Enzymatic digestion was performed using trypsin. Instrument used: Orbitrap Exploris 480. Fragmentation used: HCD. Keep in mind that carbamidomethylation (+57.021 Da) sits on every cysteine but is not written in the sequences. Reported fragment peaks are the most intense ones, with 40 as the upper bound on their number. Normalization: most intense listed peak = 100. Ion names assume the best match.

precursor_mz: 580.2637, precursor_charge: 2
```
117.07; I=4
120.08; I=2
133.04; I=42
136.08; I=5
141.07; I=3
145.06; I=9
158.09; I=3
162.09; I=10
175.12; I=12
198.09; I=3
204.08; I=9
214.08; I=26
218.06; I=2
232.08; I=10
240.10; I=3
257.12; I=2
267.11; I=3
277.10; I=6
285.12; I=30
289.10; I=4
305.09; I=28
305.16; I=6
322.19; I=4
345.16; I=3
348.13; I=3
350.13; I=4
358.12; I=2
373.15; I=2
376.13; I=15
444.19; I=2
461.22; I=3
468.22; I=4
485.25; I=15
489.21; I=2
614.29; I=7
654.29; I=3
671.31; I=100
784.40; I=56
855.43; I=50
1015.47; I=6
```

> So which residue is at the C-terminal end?
Residue: arginine (R).

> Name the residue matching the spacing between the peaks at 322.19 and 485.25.
Gap 163.06: tyrosine (Y), residue mass 163.06.

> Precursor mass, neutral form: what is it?
It is 1158.513 Da, since (m/z − 1.00728) × 2 gives that value.

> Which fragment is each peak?
175.12: y1 +R
322.19: y2 +F
485.25: y3 +Y
614.29: y4 +E
671.31: y5 +G
784.40: y6 +I
855.43: y7 +A
1015.47: y8 +C
145.06: b2 +SG
305.09: b3 +C
376.13: b4 +A
489.21: b5 +I
158.09: y1-NH3
305.16: y2-NH3
468.22: y3-NH3
654.29: y5-NH3
358.12: b4-H2O
117.07: a2
277.10: a3
348.13: a4
461.22: a5
204.08: CA-CO internal
218.06: GC internal
232.08: CA internal
289.10: GCA internal
345.16: CAI internal
350.13: GEY internal
120.08: imm(F)
133.04: imm(C(cam))
136.08: imm(Y)

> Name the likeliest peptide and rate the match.
SGCAIGEYFR
Match probability: 99%

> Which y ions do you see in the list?
y1, y2, y3, y4, y5, y6, y7 and y8.

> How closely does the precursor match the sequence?
theoretical_mz=580.2637; error=0.0 ppm.

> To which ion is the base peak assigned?
The ion observed at m/z 671.31 is y5. It represents the last 5 residues (GEYFR), charge 1+.

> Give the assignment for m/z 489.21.
The peak at m/z 489.21 is the ion b5, which here means the first 5 residues (SGCAI), charge 1+.